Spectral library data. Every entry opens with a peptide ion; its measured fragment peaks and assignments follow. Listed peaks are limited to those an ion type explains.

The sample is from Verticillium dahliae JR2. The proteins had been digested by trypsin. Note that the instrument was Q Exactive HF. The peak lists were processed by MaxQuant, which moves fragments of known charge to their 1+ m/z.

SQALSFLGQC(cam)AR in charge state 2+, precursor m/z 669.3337
-----
101.071, 63 [imm(Q)]
120.081, 110 [imm(F)]
157.134, 51 [internal-AL-CO]
175.119, 170 [y(1)]
185.128, 38 [internal-AL]
199.072, 101 [b(2)-NH3]
216.098, 918 [b(2)]
270.108, 95 [b(3)-NH3]
287.135, 963 [b(3)]
372.223, 56 [a(4)]
400.220, 73 [b(4)]
406.186, 82 [y(3)]
534.243, 80 [y(4)]
591.266, 607 [y(5)]
704.351, 381 [y(6)]
851.420, 436 [y(7)]
938.452, 1000 [y(8)]
1051.535, 371 [y(9)]
1122.572, 524 [y(10)]
-----
Assignment confidence: 99%

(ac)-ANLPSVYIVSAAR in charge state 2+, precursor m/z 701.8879
-----
114.055, 179 [b(1)]
157.097, 13 [internal-PS-CO]
167.081, 16 [internal-PS-H2O]
175.119, 27 [y(1)]
185.092, 32 [internal-PS]
228.098, 577 [b(2)]
246.156, 12 [y(2)]
266.150, 39 [internal-PSV-H2O]
284.160, 31 [internal-PSV]
313.187, 147 [a(3)]
317.193, 16 [y(3)]
341.182, 111 [b(3)]
404.225, 51 [y(4)]
447.224, 29 [internal-PSVY]
503.294, 70 [y(5)]
531.801, 42 [y(10)^2+]
560.306, 26 [internal-PSVYI]
616.379, 71 [y(6)]
779.441, 182 [y(7)]
878.508, 52 [y(8)]
965.541, 99 [y(9)]
1044.582, 46 [y(10)-H2O]
1062.595, 1000 [y(10)]
1175.676, 12 [y(11)]
-----
Assignment confidence: 99%

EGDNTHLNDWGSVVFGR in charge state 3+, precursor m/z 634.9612
-----
158.093, 78 [y(1)-NH3]
159.092, 730 [imm(W)]
175.119, 130 [y(1)]
200.138, 83 [internal-LN-CO]
215.114, 36 [y(2)-NH3]
228.135, 35 [internal-LN]
232.140, 99 [y(2)]
362.182, 88 [y(3)-NH3]
379.209, 447 [y(3)]
478.278, 909 [y(4)]
480.223, 45 [internal-HLND]
577.348, 290 [y(5)]
664.380, 403 [y(6)]
703.387, 40 [y(7)-H2O]
721.402, 1000 [y(7)]
749.316, 110 [b(7)-H2O]
863.363, 45 [b(8)-H2O]
907.465, 42 [y(8)]
978.390, 429 [b(9)-H2O]
996.397, 143 [b(9)]
-----
Assignment confidence: 99%